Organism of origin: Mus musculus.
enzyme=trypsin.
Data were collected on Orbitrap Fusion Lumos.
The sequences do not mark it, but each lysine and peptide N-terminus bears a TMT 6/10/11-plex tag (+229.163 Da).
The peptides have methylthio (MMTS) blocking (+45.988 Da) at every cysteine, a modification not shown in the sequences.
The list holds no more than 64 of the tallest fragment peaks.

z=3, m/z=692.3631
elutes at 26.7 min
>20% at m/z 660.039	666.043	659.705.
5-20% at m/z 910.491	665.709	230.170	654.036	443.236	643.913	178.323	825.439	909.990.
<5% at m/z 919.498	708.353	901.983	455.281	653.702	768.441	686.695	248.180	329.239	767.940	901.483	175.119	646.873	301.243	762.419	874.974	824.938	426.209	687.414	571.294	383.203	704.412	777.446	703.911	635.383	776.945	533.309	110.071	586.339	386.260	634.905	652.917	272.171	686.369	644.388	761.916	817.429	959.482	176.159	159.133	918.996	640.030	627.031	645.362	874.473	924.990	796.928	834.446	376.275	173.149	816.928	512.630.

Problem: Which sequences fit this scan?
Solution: VGS(+79.97)TENIKHQPGGGR - 98%

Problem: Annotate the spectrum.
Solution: 659.705 precursor-98^3+, 230.170 whole tag, 443.236 y5, 708.353 y7, 455.281 b3-98, 768.441 b10-98^2+ isotope, 686.695 precursor-17^3+, 329.239 b1, 767.940 b10-98^2+, 175.119 y1, 646.873 y10^2+, 301.243 a1, 762.419 y12^2+ isotope, 824.938 y14-98^2+, 426.209 y5-17, 571.294 y6, 704.412 b9-98^2+ isotope, 703.911 b9-98^2+, 635.383 b8-98^2+, 533.309 y8^2+, 110.071 H immonium, 386.260 b2, 761.916 y12^2+, 817.429 b10^2+ isotope, 816.928 b10^2+

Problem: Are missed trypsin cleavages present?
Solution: After K8; 1 in total.

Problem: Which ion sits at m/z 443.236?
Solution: The peak at m/z 443.236 is y5: the last 5 residues (PGGGR), charge 1+.

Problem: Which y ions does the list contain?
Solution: y1, y5, y6, y7, y8, y10 and y12.